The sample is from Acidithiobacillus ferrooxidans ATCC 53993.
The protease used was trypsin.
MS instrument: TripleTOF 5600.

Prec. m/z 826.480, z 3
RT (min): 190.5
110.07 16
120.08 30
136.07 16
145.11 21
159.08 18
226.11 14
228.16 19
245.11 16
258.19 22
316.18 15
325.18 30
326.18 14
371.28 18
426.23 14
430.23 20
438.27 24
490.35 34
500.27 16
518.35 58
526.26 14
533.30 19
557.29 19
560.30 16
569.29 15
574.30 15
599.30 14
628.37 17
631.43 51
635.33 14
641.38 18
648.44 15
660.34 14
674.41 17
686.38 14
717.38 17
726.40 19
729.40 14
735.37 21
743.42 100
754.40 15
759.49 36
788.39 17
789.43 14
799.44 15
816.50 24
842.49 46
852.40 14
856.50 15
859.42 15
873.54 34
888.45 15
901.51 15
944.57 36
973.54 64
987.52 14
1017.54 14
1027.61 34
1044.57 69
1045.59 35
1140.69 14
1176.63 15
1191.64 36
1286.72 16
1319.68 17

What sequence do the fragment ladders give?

Converting the precursor at m/z 826.480 (3+) to neutral mass gives 2476.418 Da.

y series, C-terminal end first, starting from the mass of water plus a proton (19.018):
y ion 533.30: +514.28 = an unread stretch
y ion 743.42: +210.12 = a gap that fits L/I + P (order open)
y ion 842.49: +99.07 = V
y ion 973.54: +131.05 = M
y ion 1044.57: +71.03 = A
y ion 1191.64: +147.07 = F
y ion 1319.68: +128.04 = Q
Final y -> MH+: 1157.75 = an unread stretch

b ions, from the N-terminus, starting at a proton (1.007):
b1 258.19: +257.18 = L/I with the terminal +144.10
b2 371.28: +113.09 = L/I
b3 518.35: +147.07 = F
b4 631.43: +113.08 = L/I
b5 759.49: +128.06 = Q
b6 816.50: +57.01 = G
b7 873.54: +57.04 = G
b8 944.57: +71.03 = A

Joining the ladders at b 944.57 and y 1319.68: 214.18 = an unread stretch

What the steps support is (+144.10)-LLFLQGGA[214.18]QFAMV[210.12][514.28]; they leave the rest open. L stands for leucine or isoleucine, which have the same mass.

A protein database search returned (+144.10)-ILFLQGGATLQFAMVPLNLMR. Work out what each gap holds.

214.18 = TL (calculated 214.132)
210.12 = PL (calculated 210.137)
514.28 = NLMR (calculated 514.269)
The whole peptide comes to 2476.382 Da, against 2476.418 measured.

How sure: confident, 99%
Matched peaks:
120.08  immonium F
145.11  cleaved tag
258.19  b1
371.28  b2
438.27  internal-PLNL
490.35  a3
518.35  b3
533.30  y4
631.43  b4
726.40  y6-NH3
743.42  y6
759.49  b5
816.50  b6
842.49  y7
856.50  b7-NH3
873.54  b7
944.57  b8
973.54  y8
1027.61  b9-H2O
1044.57  y9
1140.69  b10-H2O
1191.64  y10
1319.68  y11